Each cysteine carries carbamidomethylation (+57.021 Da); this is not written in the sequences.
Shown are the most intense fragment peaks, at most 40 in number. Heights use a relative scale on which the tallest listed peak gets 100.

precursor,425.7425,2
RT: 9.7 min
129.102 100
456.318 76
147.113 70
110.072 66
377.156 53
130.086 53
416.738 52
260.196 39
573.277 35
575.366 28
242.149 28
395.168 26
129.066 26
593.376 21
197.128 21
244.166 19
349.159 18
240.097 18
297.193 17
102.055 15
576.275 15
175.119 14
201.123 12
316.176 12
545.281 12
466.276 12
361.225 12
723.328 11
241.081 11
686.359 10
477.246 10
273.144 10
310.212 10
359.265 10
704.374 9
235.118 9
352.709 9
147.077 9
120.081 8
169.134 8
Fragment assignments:
mz,ion
147.113,y(1)
260.196,y(2)
359.265,y(3)
456.318,y(4)
593.376,y(5)
297.193,y(5)^2+
361.225,y(6)^2+
395.168,b(3)
704.374,b(6)
129.102,y(1)-H2O
130.086,y(1)-NH3
352.709,y(6)-NH3^2+
240.097,b(2)-H2O
241.081,b(2)-NH3
377.156,b(3)-H2O
573.277,b(5)-H2O
686.359,b(6)-H2O
102.055,a(1)
416.738,precursor-H2O^2+
169.134,int. PV-CO
197.128,int. PV
235.118,int. HP
310.212,int. PVL
110.072,immonium H
Possible peptides:
1. EQHPVLK (99%)
PTMs: none
Elemental formula: C38H63N11O11
Share of listed intensity explained: 75%
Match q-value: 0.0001
From protein: 26S proteasome non-ATPase regulatory subunit 1 homolog (AXG93_2458s1040, A0A176VH78)
Residues: 67-73
Neutral mass: 849.470 Da
Residues the ladder does not order: none

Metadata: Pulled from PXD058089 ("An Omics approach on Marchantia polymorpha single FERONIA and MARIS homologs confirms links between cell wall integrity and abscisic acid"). The sample material stems from Marchantia polymorpha. The proteins underwent trypsin digestion. Measured on Q Exactive Plus (HCD).